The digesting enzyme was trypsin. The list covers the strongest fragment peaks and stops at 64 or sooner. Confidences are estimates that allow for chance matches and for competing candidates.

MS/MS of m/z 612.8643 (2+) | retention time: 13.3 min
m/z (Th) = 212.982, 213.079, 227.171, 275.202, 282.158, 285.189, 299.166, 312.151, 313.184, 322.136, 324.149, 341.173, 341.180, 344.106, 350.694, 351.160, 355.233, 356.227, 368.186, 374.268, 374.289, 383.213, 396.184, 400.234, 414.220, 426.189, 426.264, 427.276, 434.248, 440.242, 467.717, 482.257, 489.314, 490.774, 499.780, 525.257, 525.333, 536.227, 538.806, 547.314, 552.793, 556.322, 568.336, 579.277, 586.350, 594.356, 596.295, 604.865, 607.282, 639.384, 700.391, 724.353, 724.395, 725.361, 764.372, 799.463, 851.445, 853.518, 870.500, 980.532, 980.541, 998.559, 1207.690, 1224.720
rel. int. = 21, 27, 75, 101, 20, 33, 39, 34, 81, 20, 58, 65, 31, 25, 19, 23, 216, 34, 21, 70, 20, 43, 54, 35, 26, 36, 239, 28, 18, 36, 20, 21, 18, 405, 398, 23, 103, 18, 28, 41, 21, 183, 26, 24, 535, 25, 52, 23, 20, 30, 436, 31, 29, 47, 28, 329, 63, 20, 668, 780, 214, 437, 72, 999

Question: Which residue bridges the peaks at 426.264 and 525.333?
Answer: Spacing 99.069 -> valine (V), residue mass 99.068.

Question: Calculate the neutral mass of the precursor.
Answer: 1223.714 Da, where the mass equals 2 times (m/z − 1.00728).

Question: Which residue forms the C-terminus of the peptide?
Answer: Lysine (K).

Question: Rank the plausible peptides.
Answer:
1) LIQAVNPDVKK	0.99

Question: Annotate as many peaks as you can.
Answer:
| m/z | ion |
|---|---|
| 1224.720 | prec |
| 870.500 | y8 |
| 586.350 | y5 |
| 998.559 | y9 |
| 700.391 | y6 |
| 490.774 | y9-H2O 2+ |
| 499.780 | y9 2+ |
| 799.463 | y7 |
| 426.264 | b4 |
| 355.233 | b3 |
| 980.541 | y9-H2O |
| 556.322 | y10 2+ |
| 525.333 | b5 |
| 275.202 | y2 |
| 313.184 | int. IQA |
| 227.171 | b2 |
| 374.268 | y3 |
| 851.445 | b8 |
| 547.314 | y10-H2O 2+ |
| 299.166 | int. QAV |
| 400.234 | y7 2+ |
| 312.151 | int. PDV |
| 639.384 | b6 |
| 568.336 | y5-H2O |
| 350.694 | y6 2+ |